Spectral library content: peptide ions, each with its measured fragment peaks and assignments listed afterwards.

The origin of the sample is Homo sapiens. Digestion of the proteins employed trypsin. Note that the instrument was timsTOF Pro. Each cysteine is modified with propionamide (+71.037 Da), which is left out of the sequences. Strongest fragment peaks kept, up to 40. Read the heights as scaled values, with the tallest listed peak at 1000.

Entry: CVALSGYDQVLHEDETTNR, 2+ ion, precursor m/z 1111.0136
(345.157, 209) b(3)
(366.142, 289)
(458.244, 149) b(4)
(491.257, 152) y(4)
(528.193, 566)
(620.301, 431) y(5)
(665.351, 139)
(735.328, 370) y(6)
(765.357, 280) b(7)
(775.896, 672)
(830.908, 166)
(864.372, 404) y(7)
(867.374, 146)
(877.436, 170)
(880.388, 202) b(8)
(882.388, 129) y(15)++
(939.445, 129)
(958.462, 306)
(974.445, 185) y(17)++
(975.448, 189)
(1001.427, 1000) y(8)
(1003.422, 133)
(1008.448, 153) b(9)
(1030.474, 182)
(1039.485, 373)
(1099.514, 127)
(1101.996, 190) p-H2O++
(1102.027, 244)
(1102.501, 826) p-NH3++
(1113.078, 307)
(1114.044, 147)
(1114.508, 419) y(9)
(1115.066, 181)
(1116.072, 215)
(1117.572, 198)
(1118.065, 316)
(1122.046, 152)
(1125.577, 195)
(1127.523, 131)
(1550.775, 287)
Match confidence: 99%

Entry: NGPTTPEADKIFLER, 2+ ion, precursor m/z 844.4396
(264.135, 50)
(269.122, 59) b(3)
(282.147, 37)
(335.138, 79)
(352.163, 62) b(4)-H2O
(353.147, 39) b(4)-NH3
(357.182, 40)
(392.157, 53)
(408.192, 39)
(410.174, 45)
(418.176, 213)
(435.201, 301)
(436.189, 340)
(453.212, 347) b(5)-H2O
(454.193, 115) b(5)-NH3
(471.222, 154) b(5)
(564.313, 102) y(4)
(565.318, 109)
(609.332, 188) y(10)++
(629.813, 37)
(650.852, 42) y(11)-H2O++
(659.852, 155) y(11)++
(677.399, 93) y(5)
(727.888, 42)
(758.905, 464) y(13)++
(768.354, 39) b(8)
(787.415, 124) y(14)++
(787.917, 178) y(14)++ isotope
(805.412, 44)
(805.494, 222) y(6)
(814.421, 52)
(826.423, 52)
(826.924, 203)
(835.430, 181) p-H2O++
(835.926, 438) p-NH3++
(921.530, 46)
(991.562, 70) y(8)
(1125.568, 41)
(1217.650, 1000) y(10)
(1318.691, 64) y(11)
Match confidence: 99%

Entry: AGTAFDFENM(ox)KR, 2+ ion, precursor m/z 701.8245
(212.107, 99) b(3)-H2O
(230.116, 144) b(3)
(255.146, 133)
(283.142, 241) b(4)-H2O
(301.154, 119) b(4)
(303.212, 99) y(2)
(385.185, 109)
(420.224, 235) a(5)
(420.705, 108) y(6)++
(448.218, 138) b(5)
(450.252, 106) y(3)
(478.218, 208) y(7)++
(500.295, 133) y(4)-CH4SO
(551.755, 267) y(8)++
(563.241, 119) b(6)
(564.295, 312) y(4)
(587.275, 227) y(9)++
(605.798, 130) y(10)-CH4SO++
(629.337, 278) y(5)-CH4SO
(634.307, 132) y(11)-CH4SO++
(637.796, 166) y(10)++
(660.820, 146)
(661.314, 198)
(666.305, 154) y(11)++
(669.821, 213) p-CH4SO++
(683.808, 126)
(692.820, 133) p-H2O++
(693.329, 451) y(5)
(694.341, 159)
(776.404, 511) y(6)-CH4SO
(840.402, 696) y(6)
(891.432, 447) y(7)-CH4SO
(937.417, 111) y(7)-H2O
(955.429, 1000) y(7)
(957.420, 93)
(1038.503, 454) y(8)-CH4SO
(1085.472, 135) y(8)-NH3
(1102.495, 457) y(8)
(1173.531, 137) y(9)
(1174.539, 164) y(9) isotope
Match confidence: 99%